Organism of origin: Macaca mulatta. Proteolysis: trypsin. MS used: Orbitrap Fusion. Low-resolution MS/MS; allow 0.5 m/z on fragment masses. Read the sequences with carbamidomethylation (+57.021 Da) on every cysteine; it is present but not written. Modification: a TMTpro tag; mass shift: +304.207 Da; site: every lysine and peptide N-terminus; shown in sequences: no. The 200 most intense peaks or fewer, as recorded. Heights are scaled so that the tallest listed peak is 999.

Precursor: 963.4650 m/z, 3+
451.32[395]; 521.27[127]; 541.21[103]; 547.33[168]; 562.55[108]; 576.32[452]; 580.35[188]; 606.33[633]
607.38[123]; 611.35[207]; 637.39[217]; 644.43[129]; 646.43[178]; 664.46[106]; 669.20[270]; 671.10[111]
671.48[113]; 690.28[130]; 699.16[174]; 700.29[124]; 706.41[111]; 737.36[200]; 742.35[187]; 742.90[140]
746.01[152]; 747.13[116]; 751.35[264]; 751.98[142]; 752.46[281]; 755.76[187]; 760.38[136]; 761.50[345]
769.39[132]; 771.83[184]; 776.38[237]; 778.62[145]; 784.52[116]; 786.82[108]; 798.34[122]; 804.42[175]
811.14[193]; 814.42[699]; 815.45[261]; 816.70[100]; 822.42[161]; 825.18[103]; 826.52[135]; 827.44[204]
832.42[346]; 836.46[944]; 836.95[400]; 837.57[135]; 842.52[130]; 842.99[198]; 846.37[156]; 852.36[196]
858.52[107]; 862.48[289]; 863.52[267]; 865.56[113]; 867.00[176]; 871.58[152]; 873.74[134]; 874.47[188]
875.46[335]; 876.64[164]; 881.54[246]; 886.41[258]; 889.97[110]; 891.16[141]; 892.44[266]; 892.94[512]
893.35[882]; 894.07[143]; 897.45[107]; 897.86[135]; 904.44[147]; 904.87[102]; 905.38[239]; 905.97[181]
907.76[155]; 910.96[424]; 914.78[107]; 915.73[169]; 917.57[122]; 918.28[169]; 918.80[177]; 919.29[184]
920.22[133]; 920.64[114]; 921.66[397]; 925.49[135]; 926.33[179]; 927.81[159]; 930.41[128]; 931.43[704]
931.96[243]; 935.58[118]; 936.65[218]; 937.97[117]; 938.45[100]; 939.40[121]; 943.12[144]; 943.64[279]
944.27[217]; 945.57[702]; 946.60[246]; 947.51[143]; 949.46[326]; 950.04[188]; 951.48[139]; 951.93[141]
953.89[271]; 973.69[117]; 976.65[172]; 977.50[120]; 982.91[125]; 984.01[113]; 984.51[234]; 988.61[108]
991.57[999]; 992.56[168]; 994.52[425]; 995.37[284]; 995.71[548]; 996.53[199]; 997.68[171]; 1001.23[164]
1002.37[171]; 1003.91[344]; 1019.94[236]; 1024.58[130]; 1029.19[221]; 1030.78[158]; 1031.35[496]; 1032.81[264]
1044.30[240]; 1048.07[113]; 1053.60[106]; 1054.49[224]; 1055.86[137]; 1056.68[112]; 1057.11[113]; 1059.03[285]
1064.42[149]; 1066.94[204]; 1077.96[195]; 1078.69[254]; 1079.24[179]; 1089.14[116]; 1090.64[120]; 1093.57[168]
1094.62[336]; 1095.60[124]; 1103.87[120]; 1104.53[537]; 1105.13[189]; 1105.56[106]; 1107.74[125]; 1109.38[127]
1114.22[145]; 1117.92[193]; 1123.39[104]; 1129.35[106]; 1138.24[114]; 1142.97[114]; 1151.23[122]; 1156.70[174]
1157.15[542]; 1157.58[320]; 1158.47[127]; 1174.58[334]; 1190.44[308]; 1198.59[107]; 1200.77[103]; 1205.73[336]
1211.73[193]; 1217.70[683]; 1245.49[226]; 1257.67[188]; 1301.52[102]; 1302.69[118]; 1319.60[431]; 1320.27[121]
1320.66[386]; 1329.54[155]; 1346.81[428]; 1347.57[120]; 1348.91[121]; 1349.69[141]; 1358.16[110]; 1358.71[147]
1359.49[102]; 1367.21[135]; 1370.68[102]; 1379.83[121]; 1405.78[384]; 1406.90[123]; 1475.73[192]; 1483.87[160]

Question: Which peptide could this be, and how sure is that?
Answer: ELVDEEADEAHELLSQAESWQR (confidence 99%)

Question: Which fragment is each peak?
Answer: 547.33 -> b2, 576.32 -> y4, 646.43 -> b3, 761.50 -> b4, 776.38 -> y6, 836.46 -> b12++, 842.52 -> y14++, 893.35 -> b13++, 904.44 -> y7, 935.58 -> y16++, 949.46 -> b14++, 991.57 -> y8, 992.56 -> y8 M+1, 1090.64 -> b7, 1104.53 -> y9, 1157.15 -> b18++, 1200.77 -> b19++, 1205.73 -> b8, 1217.70 -> y10, 1346.81 -> y11, 1405.78 -> b10, 1406.90 -> b10 M+1, 1483.87 -> y12

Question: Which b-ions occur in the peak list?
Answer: b2, b3, b4, b7, b8, b10, b12, b13, b14, b18 and b19.

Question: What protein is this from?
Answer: Laminin subunit alpha-4 (LAMA4, A0A5F8AN71), residues 450 to 471; the same sequence is also encoded elsewhere (other genes: 1).